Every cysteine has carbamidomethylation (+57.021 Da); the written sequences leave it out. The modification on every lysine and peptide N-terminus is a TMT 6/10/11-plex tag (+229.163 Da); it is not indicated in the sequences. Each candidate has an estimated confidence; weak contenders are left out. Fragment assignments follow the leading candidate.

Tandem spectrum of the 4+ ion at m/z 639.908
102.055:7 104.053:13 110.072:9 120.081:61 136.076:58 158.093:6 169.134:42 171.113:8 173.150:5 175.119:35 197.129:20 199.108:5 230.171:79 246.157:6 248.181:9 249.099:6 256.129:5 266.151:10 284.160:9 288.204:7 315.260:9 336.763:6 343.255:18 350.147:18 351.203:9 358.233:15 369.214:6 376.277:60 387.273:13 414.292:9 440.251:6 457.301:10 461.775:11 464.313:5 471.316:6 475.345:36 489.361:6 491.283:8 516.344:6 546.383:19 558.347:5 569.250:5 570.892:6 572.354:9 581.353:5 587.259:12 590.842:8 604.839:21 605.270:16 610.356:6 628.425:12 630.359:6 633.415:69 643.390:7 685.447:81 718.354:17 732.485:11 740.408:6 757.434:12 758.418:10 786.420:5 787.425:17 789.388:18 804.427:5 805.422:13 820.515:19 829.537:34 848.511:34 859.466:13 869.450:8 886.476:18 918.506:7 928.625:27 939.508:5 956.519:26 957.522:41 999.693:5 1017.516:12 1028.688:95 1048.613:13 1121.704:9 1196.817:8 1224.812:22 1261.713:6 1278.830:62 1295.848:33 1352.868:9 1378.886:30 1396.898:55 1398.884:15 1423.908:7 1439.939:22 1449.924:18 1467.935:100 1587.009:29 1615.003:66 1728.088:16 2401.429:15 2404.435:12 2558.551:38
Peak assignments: imm F 120.081, internal-PV-CO 169.134, internal-VA 171.113, internal-PV 197.129, intact tag 230.171, internal-PVS-H2O 266.151, internal-PVS 284.160, b1 358.233, internal-PVAT 369.214, y1 376.277, internal-PVATA 440.251, b2 457.301, y2 475.345, y3 546.383, b3 558.347, y9-NH3++ 572.354, y4 633.415, y5 732.485, y6 829.537, b5 1028.688, a7 1196.817, b7 1224.812, b8-NH3 1278.830, b8 1295.848, b9-H2O 1378.886, b9 1396.898, a10 1439.939, b10-H2O 1449.924, b10 1467.935, a11 1587.009, b11 1615.003, b12 1728.088
Best candidate: QVTIKPVATAFLPVSAVK (confidence 0.99)
Modified residues: only the fixed ones
Theoretical neutral mass: 2555.6023 Da
Explained intensity: 54%
Bond coverage: 15 of 17
Protein match: Zinc finger protein 532 (ZNF532, Q9HCE3)
Measured neutral mass: 2555.603 Da
Order not fixed by the main ion series: I4-K5, P6-V7

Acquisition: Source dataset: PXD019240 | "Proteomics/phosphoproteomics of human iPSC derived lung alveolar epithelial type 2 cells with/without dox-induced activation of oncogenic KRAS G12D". Origin (species): Homo sapiens. Sample details: strain: iPSC line with NKX2-1 GFP and SFTPC tdTomato reporters; material: iPSC-derived alveolar epithelial type 2 cells; genotype: doxycycline-inducible KRAS G12D in AAVS1; extract: whole proteome; tmt mix: doxycycline vs vehicle. Proteolytic enzyme: trypsin. Mass spectrometer used: Q Exactive HF-X. Fragment peaks have been charge-reduced to 1+ wherever their charge could be determined.